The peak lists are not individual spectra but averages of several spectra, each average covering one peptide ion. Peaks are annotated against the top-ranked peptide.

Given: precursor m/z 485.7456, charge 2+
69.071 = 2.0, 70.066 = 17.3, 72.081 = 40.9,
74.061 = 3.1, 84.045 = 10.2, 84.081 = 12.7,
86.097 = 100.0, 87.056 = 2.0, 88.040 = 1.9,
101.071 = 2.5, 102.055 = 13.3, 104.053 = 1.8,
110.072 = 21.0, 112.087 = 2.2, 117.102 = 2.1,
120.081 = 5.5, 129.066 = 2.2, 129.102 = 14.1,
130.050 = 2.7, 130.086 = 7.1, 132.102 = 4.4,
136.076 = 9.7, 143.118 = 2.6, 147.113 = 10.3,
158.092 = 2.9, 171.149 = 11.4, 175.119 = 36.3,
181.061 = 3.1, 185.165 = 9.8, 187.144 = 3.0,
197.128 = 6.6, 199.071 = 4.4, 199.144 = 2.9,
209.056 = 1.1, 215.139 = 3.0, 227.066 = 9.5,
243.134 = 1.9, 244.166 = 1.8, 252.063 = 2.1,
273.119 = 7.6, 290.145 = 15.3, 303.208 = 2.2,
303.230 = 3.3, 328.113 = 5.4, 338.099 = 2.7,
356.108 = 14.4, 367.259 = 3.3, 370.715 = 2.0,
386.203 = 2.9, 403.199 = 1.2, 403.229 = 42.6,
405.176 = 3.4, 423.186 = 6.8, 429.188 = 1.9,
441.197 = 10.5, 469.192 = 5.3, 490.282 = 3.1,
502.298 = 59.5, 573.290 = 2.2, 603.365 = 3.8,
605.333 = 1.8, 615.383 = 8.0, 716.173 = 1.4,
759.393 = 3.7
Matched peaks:
- imm(V), 72.081
- a1, 84.045
- imm(L/I), 86.097
- imm(D), 88.040
- imm(E), 102.055
- imm(R-NH3), 112.087
- y1-NH3, 158.092
- y1, 175.119
- a2, 199.071
- b2-H2O, 209.056
- internal-EI-CO, 215.139
- b2, 227.066
- internal-EI, 243.134
- y2-NH3, 273.119
- y2, 290.145
- a3, 328.113
- b3-H2O, 338.099
- b3, 356.108
- y3-NH3, 386.203
- y3, 403.229
- a4, 441.197
- b4, 469.192
- y4, 502.298
- y5, 615.383
Interpretation: E[-18.0106]DEIVIDR, 99%
Modified residues: cyclisation to pyroglutamate on E1; Formula: C41H67N11O16; Calculated monoisotopic mass: 969.4767 Da; Matched intensity: 66%; From protein: Phosphoenolpyruvate-protein phosphotransferase (ptsI, P08839); Protein positions: 21-28; Order not fixed by the main ion series: E1-D2

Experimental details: Sample species: Escherichia coli. Fragmentation by HCD.